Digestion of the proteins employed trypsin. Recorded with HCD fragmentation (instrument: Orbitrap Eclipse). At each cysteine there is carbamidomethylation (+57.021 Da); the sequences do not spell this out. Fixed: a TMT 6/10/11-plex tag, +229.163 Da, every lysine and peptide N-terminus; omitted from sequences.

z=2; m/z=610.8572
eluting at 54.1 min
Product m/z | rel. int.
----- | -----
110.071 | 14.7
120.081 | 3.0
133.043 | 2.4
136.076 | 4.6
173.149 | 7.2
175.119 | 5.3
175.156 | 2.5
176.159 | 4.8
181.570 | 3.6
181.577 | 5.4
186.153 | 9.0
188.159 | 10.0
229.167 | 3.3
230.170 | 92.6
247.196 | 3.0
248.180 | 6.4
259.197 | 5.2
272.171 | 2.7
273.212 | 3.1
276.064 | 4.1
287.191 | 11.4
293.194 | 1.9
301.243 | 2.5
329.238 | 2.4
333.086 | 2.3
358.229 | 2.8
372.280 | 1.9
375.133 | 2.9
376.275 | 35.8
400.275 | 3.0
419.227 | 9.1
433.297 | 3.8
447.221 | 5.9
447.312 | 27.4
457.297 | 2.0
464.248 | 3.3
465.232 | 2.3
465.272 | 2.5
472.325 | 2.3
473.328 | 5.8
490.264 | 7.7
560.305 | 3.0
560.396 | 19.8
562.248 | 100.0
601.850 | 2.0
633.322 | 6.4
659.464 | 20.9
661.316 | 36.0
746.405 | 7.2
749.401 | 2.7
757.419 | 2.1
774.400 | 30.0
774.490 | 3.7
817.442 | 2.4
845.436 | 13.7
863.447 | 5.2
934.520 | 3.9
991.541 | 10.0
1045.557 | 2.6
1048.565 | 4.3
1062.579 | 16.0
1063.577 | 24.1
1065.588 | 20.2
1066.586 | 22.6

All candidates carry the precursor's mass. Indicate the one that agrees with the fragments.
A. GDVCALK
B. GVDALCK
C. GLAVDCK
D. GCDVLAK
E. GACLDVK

Select D (GCDVLAK). Compare the matched b and y ions: 6 for A, 4 for B, 5 for C, 12 for D and 5 for E.

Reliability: very strong
Peak labels: imm(C(cam)) 133.04, intact tag 230.17, a1 259.20, internal CD 276.06, b1 287.19, internal CDV 375.13, y1 376.28, a2 419.23, b2 447.22, y2 447.31, y3 560.40, b3 562.25, parent-18^2 601.85, a4 633.32, y4 659.46, b4 661.32, a5 746.41, b5 774.40, y5 774.49, a6 817.44, b6 845.44, y6 934.52